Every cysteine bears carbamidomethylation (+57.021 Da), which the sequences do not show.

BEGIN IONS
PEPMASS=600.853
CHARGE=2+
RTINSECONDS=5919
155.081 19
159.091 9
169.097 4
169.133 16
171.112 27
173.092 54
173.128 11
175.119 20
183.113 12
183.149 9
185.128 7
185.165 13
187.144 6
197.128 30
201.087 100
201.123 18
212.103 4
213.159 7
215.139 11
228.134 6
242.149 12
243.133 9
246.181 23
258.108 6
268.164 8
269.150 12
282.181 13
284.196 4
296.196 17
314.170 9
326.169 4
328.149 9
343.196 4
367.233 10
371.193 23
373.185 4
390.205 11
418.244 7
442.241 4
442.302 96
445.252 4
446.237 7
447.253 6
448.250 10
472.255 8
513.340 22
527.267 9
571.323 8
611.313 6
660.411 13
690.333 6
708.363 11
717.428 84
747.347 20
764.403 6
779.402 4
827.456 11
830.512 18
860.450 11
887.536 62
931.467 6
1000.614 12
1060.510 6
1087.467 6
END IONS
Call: AEIGLGFAPVVK (99%)
Modified residues: none; Formula: C57H93N13O15; Calculated mass: 1199.6914 Da; Intensity explained: 65%; Cleavages seen: 8 of 11; Protein: Periplasmic serine protease, DO/DeqQ family (SPO0514, Q5LW29); Position in protein: 28-39
Matched peaks:
- internal AP, 169.10
- internal PV-CO, 169.13
- internal IG, 171.11
- a2, 173.09
- internal PV, 197.13
- b2, 201.09
- internal EI-CO, 215.14
- internal GLG, 228.13
- internal EI, 243.13
- y2, 246.18
- internal APV, 268.16
- internal IGL, 284.20
- internal PVV, 296.20
- b3, 314.17
- a4, 343.20
- internal APVV, 367.23
- b4, 371.19
- internal GFAP, 373.19
- y4, 442.30
- y5, 513.34
- y6, 660.41
- y7, 717.43
- y8, 830.51
- y9, 887.54
- y10, 1000.61
Probable second peptide in the scan: VTVLEAEEALGYHASGR (3+), giving y1 175.12, b2 201.12, y5 527.27, y6 690.33, y7 747.35, y9 931.47, y10 1060.51

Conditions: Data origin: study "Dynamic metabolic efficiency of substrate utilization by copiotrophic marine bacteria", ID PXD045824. The study's record names Alteromonas macleodii and Ruegeria pomeroyi DSS-3. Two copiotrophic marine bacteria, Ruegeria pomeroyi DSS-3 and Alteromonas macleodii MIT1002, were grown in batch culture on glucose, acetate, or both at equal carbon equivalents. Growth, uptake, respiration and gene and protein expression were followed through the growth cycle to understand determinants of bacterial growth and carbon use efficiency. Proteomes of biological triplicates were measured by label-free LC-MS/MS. Sample conditions: strain: DSS-3; material: cells; medium: acetate. The enzyme used for digestion was trypsin. Instrument of acquisition: Orbitrap Fusion.